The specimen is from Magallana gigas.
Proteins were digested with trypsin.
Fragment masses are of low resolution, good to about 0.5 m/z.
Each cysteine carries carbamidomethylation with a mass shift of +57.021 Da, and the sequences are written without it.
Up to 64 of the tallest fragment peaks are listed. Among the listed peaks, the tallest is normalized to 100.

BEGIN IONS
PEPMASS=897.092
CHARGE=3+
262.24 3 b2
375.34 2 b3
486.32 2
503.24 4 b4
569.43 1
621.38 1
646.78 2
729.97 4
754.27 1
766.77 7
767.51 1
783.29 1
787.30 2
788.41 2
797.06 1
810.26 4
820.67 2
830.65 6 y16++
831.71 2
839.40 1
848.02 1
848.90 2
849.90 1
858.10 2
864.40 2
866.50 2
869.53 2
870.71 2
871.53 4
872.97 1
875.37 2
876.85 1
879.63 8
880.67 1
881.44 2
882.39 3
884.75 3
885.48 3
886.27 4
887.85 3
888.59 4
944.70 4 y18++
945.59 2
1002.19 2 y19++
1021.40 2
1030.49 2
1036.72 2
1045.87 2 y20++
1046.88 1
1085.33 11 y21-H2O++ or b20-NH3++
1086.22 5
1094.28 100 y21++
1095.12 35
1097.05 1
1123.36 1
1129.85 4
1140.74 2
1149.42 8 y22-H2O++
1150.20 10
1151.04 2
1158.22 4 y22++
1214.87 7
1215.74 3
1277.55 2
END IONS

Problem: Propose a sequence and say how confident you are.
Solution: FNIQPSDLDSPQGEGDIKEDDKGGK (0.99)

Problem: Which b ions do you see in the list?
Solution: b2, b3 and b4.

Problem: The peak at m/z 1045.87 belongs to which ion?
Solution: The m/z 1045.87 peak is y20++, meaning the last 20 residues (SDLDSPQGEGDIKEDDKGGK), charge 2+.

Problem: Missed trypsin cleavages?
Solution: Yes: after K18 and K22 (2 in all).

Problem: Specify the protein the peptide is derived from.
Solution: FYN-binding protein (A0A8W8JQ02), residues 538 to 562.